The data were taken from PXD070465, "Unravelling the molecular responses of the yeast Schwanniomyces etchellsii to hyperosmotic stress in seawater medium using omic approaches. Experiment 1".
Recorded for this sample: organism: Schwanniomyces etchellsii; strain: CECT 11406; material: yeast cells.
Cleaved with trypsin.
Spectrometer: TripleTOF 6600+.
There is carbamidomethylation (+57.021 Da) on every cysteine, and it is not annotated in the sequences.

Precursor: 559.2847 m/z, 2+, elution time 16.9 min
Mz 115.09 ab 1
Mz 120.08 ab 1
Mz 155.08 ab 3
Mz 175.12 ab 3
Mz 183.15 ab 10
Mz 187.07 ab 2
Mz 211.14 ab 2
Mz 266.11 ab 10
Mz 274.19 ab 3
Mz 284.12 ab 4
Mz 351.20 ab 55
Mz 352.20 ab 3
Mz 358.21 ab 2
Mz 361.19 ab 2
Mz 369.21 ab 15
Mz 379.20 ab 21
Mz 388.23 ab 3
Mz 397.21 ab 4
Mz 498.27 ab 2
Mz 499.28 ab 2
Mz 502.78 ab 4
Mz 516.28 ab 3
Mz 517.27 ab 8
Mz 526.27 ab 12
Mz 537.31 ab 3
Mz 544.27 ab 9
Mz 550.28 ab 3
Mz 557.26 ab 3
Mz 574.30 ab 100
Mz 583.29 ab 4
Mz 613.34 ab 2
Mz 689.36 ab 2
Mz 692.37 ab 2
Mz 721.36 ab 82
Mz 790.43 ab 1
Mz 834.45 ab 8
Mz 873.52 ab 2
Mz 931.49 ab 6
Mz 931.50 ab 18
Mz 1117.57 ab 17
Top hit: EGPIFGENVR, probability 0.99
Mods: none
Formula: C49H76N14O16
Calculated mass: 1116.5564 Da
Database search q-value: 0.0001
Neutral mass: 1116.555 Da
Peak annotations:
- 574.30: y5+
- 721.36: y6+
- 379.20: b4-H2O+
- 931.50: y8+
- 1117.57: precursor+
- 369.21: a4+
- 526.27: b5-H2O+
- 266.11: b3-H2O+
- 183.15: internal-PI-CO
- 544.27: b5+
- 834.45: y7+
- 517.27: y4+
- 397.21: b4+
- 583.29: b6-H2O+
- 284.12: b3+
- 175.12: y1+
- 516.28: a5+
- 274.19: y2+
- 155.08: internal-GP
- 388.23: y3+
- 550.28: precursor-H2O++
- 557.26: y5-NH3+
- 211.14: internal-PI
- 361.19: y6++
- 187.07: b2+
- 120.08: immonium F